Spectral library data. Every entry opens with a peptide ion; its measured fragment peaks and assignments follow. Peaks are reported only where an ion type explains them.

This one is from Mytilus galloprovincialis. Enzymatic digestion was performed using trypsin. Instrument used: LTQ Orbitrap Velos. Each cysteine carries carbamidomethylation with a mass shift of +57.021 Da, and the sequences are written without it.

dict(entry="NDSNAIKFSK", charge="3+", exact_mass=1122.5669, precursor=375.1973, x=[120.081, 129.102, 130.086, 147.113, 202.082, 216.135, 230.077, 234.145, 246.156, 255.158, 347.219, 381.213, 404.241, 427.266, 447.755, 505.269, 509.309, 622.393, 693.430], height=[63, 100, 32, 53, 35, 23, 17, 76, 26, 35, 27, 79, 34, 21, 73, 60, 29, 20, 18], assignment=["immonium F", "y1-H2O+", "y1-NH3+", "y1+", "a2+", "y2-H2O+", "b2+", "y2+", "y4-H2O++", "y4++", "y6++", "y3+", "y7++", "int NAIK", "y8++", "y9++", "y4+", "y5+", "y6+"])
Estimated probability: 0.99

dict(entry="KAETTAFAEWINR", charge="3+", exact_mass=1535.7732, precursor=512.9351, x=[120.081, 158.093, 159.092, 173.093, 175.120, 191.118, 200.141, 201.088, 219.114, 228.135, 272.136, 286.154, 289.163, 311.172, 329.182, 385.220, 402.248, 412.222, 531.278, 571.299, 574.325, 584.305, 588.328, 602.316, 699.359, 717.370, 731.375, 749.386, 770.394, 788.407, 820.423, 935.477, 949.466], height=[35, 6, 86, 12, 38, 15, 7, 16, 13, 5, 27, 14, 47, 5, 6, 8, 76, 5, 7, 6, 6, 16, 100, 72, 13, 63, 7, 36, 4, 44, 16, 7, 16], assignment=["immonium F", "y1-NH3+", "immonium W", "int TA", "y1+", "int AF-CO", "b2+", "int AE", "int AF", "int IN", "y2-NH3+", "y4-NH3++", "y2+", "b3-H2O+", "b3+", "y3-NH3+", "y3+", "b4-H2O+", "b5+", "y4-NH3+", "a6+", "b6-H2O+", "y4+", "b6+", "y5-H2O+", "y5+", "b7-H2O+", "b7+", "y6-H2O+", "y6+", "b8+", "y7+", "b9+"])
Estimated probability: 0.99